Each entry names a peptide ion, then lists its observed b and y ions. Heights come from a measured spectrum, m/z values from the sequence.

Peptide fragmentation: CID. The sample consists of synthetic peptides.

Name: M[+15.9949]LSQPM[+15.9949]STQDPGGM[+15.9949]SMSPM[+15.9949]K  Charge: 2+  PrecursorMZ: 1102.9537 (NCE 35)
{391.201, 4} y3
{476.217, 4} b4
{478.233, 2} y4
{696.305, 4} y6
{720.305, 3} b6
{807.338, 2} b7
{843.341, 1} y7
{865.349, 30} y16²⁺
{900.362, 4} y8
{908.385, 5} b8
{929.378, 4} y17²⁺
{957.384, 3} y9
{972.894, 10} y18²⁺
{1036.444, 13} b9
{1054.437, 100} y10
{1151.471, 44} b10
{1169.464, 16} y11
{1297.522, 6} y12
{1305.545, 2} b12
{1398.570, 4} y13
{1485.602, 8} y14
{1509.602, 2} b14
{1727.674, 3} b16
{1729.690, 30} y16
{1814.706, 4} b17

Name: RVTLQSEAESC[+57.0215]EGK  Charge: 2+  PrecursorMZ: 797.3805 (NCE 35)
{256.177, 3} b2
{333.177, 16} y3
{357.224, 3} b3
{390.663, 1} y7²⁺
{407.725, 1} b7²⁺
{443.243, 6} b8²⁺
{470.309, 12} b4
{493.208, 15} y4
{498.701, 4} y9²⁺
{507.764, 6} b9²⁺
{551.280, 4} b10²⁺
{562.730, 3} y10²⁺
{580.240, 63} y5
{598.367, 31} b5
{619.272, 3} y11²⁺
{631.296, 3} b11²⁺
{669.796, 3} y12²⁺
{685.399, 13} b6
{709.282, 18} y6
{724.328, 7} b13²⁺
{780.319, 90} y7
{814.442, 50} b7
{885.479, 34} b8
{909.362, 9} y8
{996.394, 22} y9
{1014.521, 100} b9
{1101.553, 40} b10
{1124.452, 7} y10
{1237.536, 3} y11
{1261.584, 21} b11
{1338.584, 6} y12
{1390.627, 59} b12
{1437.653, 6} y13
{1447.648, 26} b13

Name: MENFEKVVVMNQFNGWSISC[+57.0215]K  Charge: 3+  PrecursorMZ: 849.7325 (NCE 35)
{307.143, 4} y2
{375.133, 7} b3
{394.175, 50} y3
{419.200, 4} y7²⁺
{476.221, 7} y8²⁺
{489.242, 7} b8²⁺
{507.260, 18} y4
{522.202, 11} b4
{538.776, 21} b9²⁺
{549.755, 4} y9²⁺
{594.292, 71} y5
{604.296, 14} b10²⁺
{613.785, 7} y10²⁺
{651.244, 18} b5
{661.318, 25} b11²⁺
{670.806, 32} y11²⁺
{725.347, 57} b12²⁺
{736.326, 64} y12²⁺
{779.339, 7} b6
{780.371, 25} y6
{785.861, 89} y13²⁺
{798.881, 46} b13²⁺
{835.395, 36} y14²⁺
{837.392, 100} y7
{855.903, 7} b14²⁺
{878.408, 18} b7
{884.929, 7} y15²⁺
{948.977, 18} y16²⁺
{951.435, 82} y8
{977.476, 82} b8
{1013.498, 14} y17²⁺
{1020.969, 21} b17²⁺
{1076.544, 61} b9
{1077.511, 82} b18²⁺
{1087.032, 14} y18²⁺
{1098.504, 50} y9
{1121.027, 25} b19²⁺
{1144.054, 29} y19²⁺
{1201.042, 14} b20²⁺
{1207.585, 32} b10
{1208.575, 18} y20²⁺
{1226.562, 14} y10
{1321.628, 7} b11
{1340.605, 25} y11
{1449.687, 7} b12
{1471.646, 7} y12

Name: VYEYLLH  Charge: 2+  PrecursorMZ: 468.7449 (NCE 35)
{156.077, 2} y1
{263.139, 36} b2
{269.161, 3} y2
{382.245, 4} y3
{392.182, 9} b3
{419.211, 5} y6²⁺
{545.308, 24} y4
{555.245, 2} b4
{668.329, 2} b5
{674.351, 100} y5
{781.413, 2} b6
{837.414, 11} y6

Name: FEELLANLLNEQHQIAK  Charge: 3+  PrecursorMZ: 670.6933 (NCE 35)
{277.118, 12} b2
{406.161, 6} b3
{484.251, 3} y8²⁺
{519.245, 6} b4
{540.793, 2} y9²⁺
{597.336, 2} y10²⁺
{632.329, 5} b5
{654.357, 9} y11²⁺
{689.875, 33} y12²⁺
{703.366, 1} b6
{746.418, 32} y13²⁺
{802.960, 24} y14²⁺
{867.481, 100} y15²⁺
{932.484, 9} b16²⁺

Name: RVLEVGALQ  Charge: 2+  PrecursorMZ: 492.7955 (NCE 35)
{147.076, 18} y1
{256.177, 2} b2
{260.160, 27} y2
{299.190, 2} b5²⁺
{327.700, 9} b6²⁺
{331.198, 3} y3
{363.219, 5} b7²⁺
{369.261, 8} b3
{388.219, 20} y4
{419.761, 23} b8²⁺
{487.287, 5} y5
{498.303, 9} b4
{597.372, 28} b5
{616.330, 5} y6
{654.393, 4} b6
{725.430, 48} b7
{838.515, 100} b8

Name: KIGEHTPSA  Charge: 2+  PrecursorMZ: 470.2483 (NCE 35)
{177.087, 7} y2
{242.186, 5} b2
{274.140, 100} y3
{299.208, 1} b3
{375.187, 29} y4
{382.208, 7} b7²⁺
{406.201, 4} y8²⁺
{425.725, 57} b8²⁺
{428.250, 6} b4
{512.246, 7} y5
{565.309, 31} b5
{641.289, 2} y6
{666.357, 82} b6
{698.310, 28} y7
{811.394, 28} y8